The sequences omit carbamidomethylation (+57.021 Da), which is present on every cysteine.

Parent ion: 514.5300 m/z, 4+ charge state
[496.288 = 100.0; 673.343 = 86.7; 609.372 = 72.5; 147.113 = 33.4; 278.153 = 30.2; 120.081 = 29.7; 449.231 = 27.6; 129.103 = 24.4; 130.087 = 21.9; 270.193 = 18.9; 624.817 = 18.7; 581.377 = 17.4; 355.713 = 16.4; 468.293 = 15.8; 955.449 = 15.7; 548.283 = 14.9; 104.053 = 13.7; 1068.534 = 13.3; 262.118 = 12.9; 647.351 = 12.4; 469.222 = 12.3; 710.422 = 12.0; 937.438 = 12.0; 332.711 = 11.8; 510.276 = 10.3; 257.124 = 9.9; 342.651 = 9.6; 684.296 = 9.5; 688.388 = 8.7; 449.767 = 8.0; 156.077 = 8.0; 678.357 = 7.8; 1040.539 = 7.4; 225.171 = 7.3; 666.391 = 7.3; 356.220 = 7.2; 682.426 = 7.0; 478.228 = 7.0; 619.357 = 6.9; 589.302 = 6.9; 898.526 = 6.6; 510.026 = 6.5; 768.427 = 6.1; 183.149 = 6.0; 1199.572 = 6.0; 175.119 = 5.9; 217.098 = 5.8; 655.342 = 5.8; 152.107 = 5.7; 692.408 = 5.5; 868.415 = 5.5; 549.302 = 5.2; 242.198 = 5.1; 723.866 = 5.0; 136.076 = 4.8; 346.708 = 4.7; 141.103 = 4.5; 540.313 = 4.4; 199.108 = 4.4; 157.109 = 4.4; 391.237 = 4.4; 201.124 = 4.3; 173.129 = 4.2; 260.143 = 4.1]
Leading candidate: RLPELTPAERDDLASIMK
Posterior probability: 99%
Also possible: none found
Modifications: none
Elemental formula: C88H151N25O29S
Monoisotopic mass: 2054.0830 Da
Precursor error: +3.8 ppm
Bonds covered: 10 of 17
From protein: Galactose-1-phosphate uridylyltransferase (GALT, P07902)
Neutral mass: 2054.091 Da
Peak identities: y1 (147.113), y2 (278.153), y3 (391.237), y5 (549.302), y10++ (589.302), y11++ (624.817), y12++ (673.343), y12+++ (449.231), y13++ (723.866), b2 (270.193), b4 (496.288), b5 (609.372), b6 (710.422), b6++ (355.713), y1-H2O (129.103), y1-NH3 (130.087), y2-H2O (260.143), b3-H2O++ (175.119), b6-H2O (692.408), b6-H2O++ (346.708), a2 (242.198), a4 (468.293), a5 (581.377), a6 (682.426), precursor-H2O++++ (510.026), precursor-NH3++++ (510.276), internal-SI-CO (173.129), internal-TP (199.108), internal-SI (201.124), internal-PAERDD (684.296), imm. M (104.053)

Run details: The analysed material came from Homo sapiens. Recorded for this sample: method: Q Exactive, LC-MS/MS. Protease used: trypsin. MS/MS fragmentation: HCD.